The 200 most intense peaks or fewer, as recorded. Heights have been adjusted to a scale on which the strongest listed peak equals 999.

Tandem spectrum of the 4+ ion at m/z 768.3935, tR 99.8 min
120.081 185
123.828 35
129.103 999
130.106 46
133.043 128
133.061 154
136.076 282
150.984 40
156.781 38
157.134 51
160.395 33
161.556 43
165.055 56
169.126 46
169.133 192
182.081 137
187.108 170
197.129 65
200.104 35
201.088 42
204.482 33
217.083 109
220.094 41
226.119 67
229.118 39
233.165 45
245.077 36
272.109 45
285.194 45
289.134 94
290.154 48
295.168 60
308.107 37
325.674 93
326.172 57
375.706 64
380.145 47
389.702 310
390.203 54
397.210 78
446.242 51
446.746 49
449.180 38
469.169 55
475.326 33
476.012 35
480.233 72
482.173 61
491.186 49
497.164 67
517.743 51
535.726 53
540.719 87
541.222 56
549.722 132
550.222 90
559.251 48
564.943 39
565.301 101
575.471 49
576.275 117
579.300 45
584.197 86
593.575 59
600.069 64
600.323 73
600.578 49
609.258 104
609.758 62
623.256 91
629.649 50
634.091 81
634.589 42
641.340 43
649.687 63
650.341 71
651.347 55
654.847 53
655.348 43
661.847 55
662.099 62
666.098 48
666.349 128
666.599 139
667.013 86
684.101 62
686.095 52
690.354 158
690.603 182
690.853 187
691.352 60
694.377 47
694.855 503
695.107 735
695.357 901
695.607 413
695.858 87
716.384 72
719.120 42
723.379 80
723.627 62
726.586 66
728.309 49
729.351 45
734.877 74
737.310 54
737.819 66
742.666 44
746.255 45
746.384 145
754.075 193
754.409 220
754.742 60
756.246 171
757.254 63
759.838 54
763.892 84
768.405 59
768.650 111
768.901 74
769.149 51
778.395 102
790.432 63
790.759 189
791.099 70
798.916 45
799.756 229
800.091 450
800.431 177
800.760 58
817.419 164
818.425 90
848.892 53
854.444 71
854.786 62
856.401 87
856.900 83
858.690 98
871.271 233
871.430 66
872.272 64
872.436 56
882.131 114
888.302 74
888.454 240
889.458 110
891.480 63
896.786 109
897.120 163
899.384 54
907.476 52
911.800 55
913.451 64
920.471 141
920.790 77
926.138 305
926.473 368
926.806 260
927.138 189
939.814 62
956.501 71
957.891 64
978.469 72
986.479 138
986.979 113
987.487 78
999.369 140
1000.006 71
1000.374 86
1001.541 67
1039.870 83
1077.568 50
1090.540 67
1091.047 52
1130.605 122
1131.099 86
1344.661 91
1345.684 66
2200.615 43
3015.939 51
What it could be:
- DRAHVAQLC[+57.0215]EKAGLLQRALEHYTDLY - 90%
Mods: carbamidomethylation on C9
Formula: C134H212N40O41S
Mass error: -0.2 ppm
Explained intensity: 27%
Protein match: Clathrin heavy chain (LOC113493842, A0A7E5VH70)
Taxon: Trichoplusia ni
Neutral mass: 3069.545 Da
Fragment annotation:
* 133.043 = imm. C(cam)
* 136.076 = imm. Y
* 182.081 = y1
* 290.154 = b5^2
* 295.168 = y2
* 325.674 = b6^2
* 326.172 = b6^2 isotope
* 389.702 = b7^2
* 390.203 = b7^2 isotope
* 446.242 = b8^2
* 446.746 = b8^2 isotope
* 480.233 = b4
* 517.743 = b9-NH3^2
* 579.300 = b5
* 649.687 = b17^3
* 650.341 = b6
* 651.347 = b6 isotope
* 690.354 = b12^2
* 690.853 = b12^2 isotope
* 691.352 = b12^2 2nd isotope
* 754.075 = b20^3
* 754.409 = b20^3 isotope
* 754.742 = b20^3 2nd isotope
* 763.892 = p-H2O^4
* 778.395 = b7
* 799.756 = b21^3
* 800.091 = b21^3 isotope
* 800.431 = b21^3 2nd isotope
* 800.760 = b21^3 3rd isotope
* 891.480 = b8
* 926.138 = b24^3
* 926.473 = b24^3 isotope
* 926.806 = b24^3 2nd isotope
* 927.138 = b24^3 3rd isotope
* 1001.541 = y17-H2O^2
* 1090.540 = y18^2
* 1091.047 = y18^2 isotope
* 1130.605 = b20^2
* 1131.099 = b20^2 isotope

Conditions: Sample origin: Trichoplusia ni. The sample: strain: High Five cells; material: purified recombinant human UBR4/KCMF1/CALM1 complex with copurified insect proteins; extract: HisTrap affinity and size-exclusion purification. Proteolysis: Asp-N. MS/MS on Orbitrap Exploris 480, fragmentation by HCD.